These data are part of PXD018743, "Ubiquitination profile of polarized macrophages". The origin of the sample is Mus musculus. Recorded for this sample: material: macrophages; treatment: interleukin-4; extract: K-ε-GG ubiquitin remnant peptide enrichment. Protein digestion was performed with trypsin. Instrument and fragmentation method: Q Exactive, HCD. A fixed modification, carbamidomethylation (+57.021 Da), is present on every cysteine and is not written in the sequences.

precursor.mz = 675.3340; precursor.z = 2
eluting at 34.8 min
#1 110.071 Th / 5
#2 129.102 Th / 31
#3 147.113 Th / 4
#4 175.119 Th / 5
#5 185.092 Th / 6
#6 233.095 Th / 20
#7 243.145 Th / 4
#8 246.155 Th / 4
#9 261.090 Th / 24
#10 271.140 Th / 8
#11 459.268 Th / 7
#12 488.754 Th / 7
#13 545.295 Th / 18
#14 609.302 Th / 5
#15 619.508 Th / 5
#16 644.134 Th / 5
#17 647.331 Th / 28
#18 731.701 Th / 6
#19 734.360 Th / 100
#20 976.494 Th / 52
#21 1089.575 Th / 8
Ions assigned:
* 734.360 = y7
* 976.494 = y8
* 647.331 = y6
* 261.090 = b2
* 233.095 = a2
* 545.295 = y9^2
* 1089.575 = y9
* 488.754 = y8^2
* 459.268 = y4
* 175.119 = y1
* 246.155 = y2
Sequence: EMIK(+114.04)SGMNVAR
Posterior probability: 0.99
Mods: a diglycine remnant of ubiquitin on K4 | Molecular formula: C54H96N18O18S2 | Error: -4.2 ppm | Backbone bonds with an ion: 7 of 10 | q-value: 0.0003 | Protein match: Pyruvate kinase PKM (Pkm, P52480) | Taxon: Mus musculus | Precursor neutral mass: 1348.653 Da